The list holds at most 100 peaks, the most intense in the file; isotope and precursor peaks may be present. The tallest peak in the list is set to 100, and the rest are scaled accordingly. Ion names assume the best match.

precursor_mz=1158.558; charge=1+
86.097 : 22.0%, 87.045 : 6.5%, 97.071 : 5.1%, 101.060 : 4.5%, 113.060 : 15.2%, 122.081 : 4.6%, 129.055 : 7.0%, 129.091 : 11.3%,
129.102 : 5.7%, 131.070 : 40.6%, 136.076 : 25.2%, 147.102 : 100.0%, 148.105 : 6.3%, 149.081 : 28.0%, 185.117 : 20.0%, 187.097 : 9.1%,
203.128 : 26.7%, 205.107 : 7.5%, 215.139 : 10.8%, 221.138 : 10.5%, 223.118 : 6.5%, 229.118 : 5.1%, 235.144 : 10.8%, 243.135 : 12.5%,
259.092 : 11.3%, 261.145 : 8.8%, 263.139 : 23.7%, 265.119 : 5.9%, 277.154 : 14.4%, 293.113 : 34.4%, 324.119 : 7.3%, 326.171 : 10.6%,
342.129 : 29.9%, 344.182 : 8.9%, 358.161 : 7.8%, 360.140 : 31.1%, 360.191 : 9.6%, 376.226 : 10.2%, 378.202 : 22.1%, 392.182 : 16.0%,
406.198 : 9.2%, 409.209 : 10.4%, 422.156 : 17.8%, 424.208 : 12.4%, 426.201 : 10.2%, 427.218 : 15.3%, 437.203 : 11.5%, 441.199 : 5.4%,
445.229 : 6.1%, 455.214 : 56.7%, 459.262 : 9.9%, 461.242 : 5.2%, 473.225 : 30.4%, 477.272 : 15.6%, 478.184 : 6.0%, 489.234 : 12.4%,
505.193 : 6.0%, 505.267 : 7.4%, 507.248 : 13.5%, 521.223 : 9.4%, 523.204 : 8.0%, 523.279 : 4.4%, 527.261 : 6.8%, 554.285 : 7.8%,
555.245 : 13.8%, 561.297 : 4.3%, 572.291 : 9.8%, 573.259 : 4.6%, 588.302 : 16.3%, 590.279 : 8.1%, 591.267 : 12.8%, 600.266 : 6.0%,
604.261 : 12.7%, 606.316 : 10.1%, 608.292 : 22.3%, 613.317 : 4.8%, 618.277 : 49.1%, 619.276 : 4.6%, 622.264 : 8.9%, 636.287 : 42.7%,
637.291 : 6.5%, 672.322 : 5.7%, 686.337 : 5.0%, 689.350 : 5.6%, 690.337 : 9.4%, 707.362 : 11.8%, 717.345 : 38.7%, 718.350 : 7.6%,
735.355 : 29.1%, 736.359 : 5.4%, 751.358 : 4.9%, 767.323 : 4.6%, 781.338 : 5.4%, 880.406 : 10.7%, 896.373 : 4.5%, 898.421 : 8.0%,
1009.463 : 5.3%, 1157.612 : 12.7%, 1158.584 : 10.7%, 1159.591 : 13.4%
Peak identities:
86.10  L/I immonium
136.08  Y immonium
243.14  y2-H2O
259.09  b2
261.15  y2
326.17  internal ETL-H2O
344.18  internal ETL
360.14  b3
360.19  internal TLY-H2O
376.23  internal LYV
378.20  internal TLY
392.18  internal VYE
406.20  y3-H2O
424.21  y3
426.20  internal YVY
445.23  a4
455.21  b4-H2O
473.23  b4
477.27  internal TLYV
505.27  y4-H2O
507.25  internal ETLY
523.28  y4
555.25  internal YVYE
608.29  a5
618.28  b5-H2O
619.28  b5-H2O M+1
636.29  b5
637.29  b5 M+1
686.34  y5
707.36  a6
717.35  b6-H2O
718.35  b6-H2O M+1
735.36  b6
736.36  b6 M+1
880.41  b7-H2O
898.42  b7
Best match: EETLYVYEL
Conf.: secure, 99%
Mods: none
Molecular formula: C54H79N9O19
Monoisotopic mass: 1157.5492 Da
Intensity explained: 44%
Bonds covered: 6 of 8
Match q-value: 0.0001
Protein: Dihydroxyacetone phosphate acyltransferase (GNPAT, O15228)
Species: Homo sapiens
Observed mass: 1157.551 Da
Stretches of unproven order: E8-L9

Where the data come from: Material from Homo sapiens was analysed. Sample details: strain: HMy2.C1R transfected with HLA-B*40:02; material: B lymphoblastoid cells; extract: HLA class I-bound peptides (W6/32 immunoaffinity, acid elution). There was no protease digestion in this experiment. MS instrument: Q Exactive | fragmentation: HCD.